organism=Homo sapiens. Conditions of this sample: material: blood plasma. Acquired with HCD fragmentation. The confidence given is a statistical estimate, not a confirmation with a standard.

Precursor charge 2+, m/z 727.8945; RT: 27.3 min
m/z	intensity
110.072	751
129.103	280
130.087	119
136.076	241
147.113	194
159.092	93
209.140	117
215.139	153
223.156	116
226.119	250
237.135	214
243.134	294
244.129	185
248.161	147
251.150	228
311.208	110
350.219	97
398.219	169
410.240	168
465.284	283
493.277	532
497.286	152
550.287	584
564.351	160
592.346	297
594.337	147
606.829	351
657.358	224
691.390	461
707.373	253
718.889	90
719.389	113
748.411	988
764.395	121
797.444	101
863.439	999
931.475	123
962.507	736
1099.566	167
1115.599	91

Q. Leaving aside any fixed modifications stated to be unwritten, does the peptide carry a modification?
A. No modification to report.

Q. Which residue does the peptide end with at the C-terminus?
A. It is glutamine (Q).

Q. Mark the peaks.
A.
244.13 y2
497.29 y4
594.34 y5
691.39 y6
748.41 y7
863.44 y8
962.51 y9
1099.57 y10
550.29 y10++
606.83 y11++
243.13 b2
493.28 b4
592.35 b5
707.37 b6
764.40 b7
226.12 y2-H2O
215.14 a2
465.28 a4
564.35 a5
718.89 precursor-H2O++
209.14 internal HV-CO
223.16 internal LH-CO
237.14 internal HV
251.15 internal LH
350.22 internal LHV
110.07 immonium H
719.39 precursor-H2O++ 13C

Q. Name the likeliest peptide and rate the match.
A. LELHVDGPPPRPQ (confidence 0.99)

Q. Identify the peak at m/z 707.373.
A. Peak m/z 707.373 -> b6: the first 6 residues (LELHVD), charge 1+.

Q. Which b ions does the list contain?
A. b2, b4, b5, b6 and b7.